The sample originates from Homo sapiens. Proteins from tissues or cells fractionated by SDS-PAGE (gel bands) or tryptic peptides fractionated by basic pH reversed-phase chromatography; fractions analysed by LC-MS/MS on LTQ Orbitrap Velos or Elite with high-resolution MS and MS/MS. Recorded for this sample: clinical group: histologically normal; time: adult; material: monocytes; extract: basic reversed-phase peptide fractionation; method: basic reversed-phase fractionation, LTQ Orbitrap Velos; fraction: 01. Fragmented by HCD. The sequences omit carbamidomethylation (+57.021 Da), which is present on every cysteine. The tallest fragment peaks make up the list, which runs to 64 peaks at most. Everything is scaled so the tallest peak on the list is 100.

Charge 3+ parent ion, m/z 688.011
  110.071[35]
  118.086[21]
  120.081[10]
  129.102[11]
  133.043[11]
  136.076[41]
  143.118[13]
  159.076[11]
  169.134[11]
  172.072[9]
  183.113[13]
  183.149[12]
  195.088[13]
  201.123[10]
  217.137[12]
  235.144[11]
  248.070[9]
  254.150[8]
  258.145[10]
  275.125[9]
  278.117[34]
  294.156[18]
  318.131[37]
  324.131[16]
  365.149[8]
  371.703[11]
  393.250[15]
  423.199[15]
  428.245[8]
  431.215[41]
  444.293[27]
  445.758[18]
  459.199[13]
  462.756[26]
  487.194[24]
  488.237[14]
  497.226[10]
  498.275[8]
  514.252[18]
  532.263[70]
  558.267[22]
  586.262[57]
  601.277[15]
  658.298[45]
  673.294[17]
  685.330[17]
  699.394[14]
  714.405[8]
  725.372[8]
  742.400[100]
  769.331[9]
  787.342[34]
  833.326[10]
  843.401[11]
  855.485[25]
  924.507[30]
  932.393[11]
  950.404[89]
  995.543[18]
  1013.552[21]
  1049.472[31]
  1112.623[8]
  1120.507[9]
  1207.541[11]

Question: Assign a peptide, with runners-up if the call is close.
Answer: [Carbamyl]-HHITPLLSAVYEGHVSCV
Conf.: 99%

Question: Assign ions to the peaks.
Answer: 110.071 immonium H; 118.086 y1; 133.043 immonium C(cam); 136.076 immonium Y; 159.076 int. SA; 183.113 int. LS-H2O; 195.088 int. GH; 201.123 int. LS; 248.070 int. SC; 258.145 int. SAV; 278.117 y2; 294.156 int. GHV; 318.131 b2; 324.131 int. EGH; 365.149 y3; 371.703 b6 2+; 423.199 int. EGHV; 428.245 b7 2+; 431.215 b3; 462.756 b8-H2O 2+; 487.194 int. YEGH; 498.275 b9-H2O 2+; 514.252 b4-H2O; 532.263 b4; 601.277 y5; 658.298 y6; 714.405 a6; 742.400 b6; 769.331 y7-H2O; 787.342 y7; 855.485 b7; 924.507 b8-H2O; 932.393 y8-H2O; 950.404 y8; 995.543 b9-H2O; 1013.552 b9; 1049.472 y9; 1112.623 b10; 1120.507 y10; 1207.541 y11

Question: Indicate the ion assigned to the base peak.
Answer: m/z 742.400 is assigned as b6, that is, the first 6 residues (HHITPL), charge 1+.

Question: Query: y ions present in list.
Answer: y1, y2, y3, y5, y6, y7, y8, y9, y10 and y11.

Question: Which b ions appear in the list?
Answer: b2, b3, b4, b6, b7, b9 and b10.

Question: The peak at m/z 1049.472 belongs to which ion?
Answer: Peak m/z 1049.472 -> y9: the last 9 residues (VYEGHVSCV), charge 1+.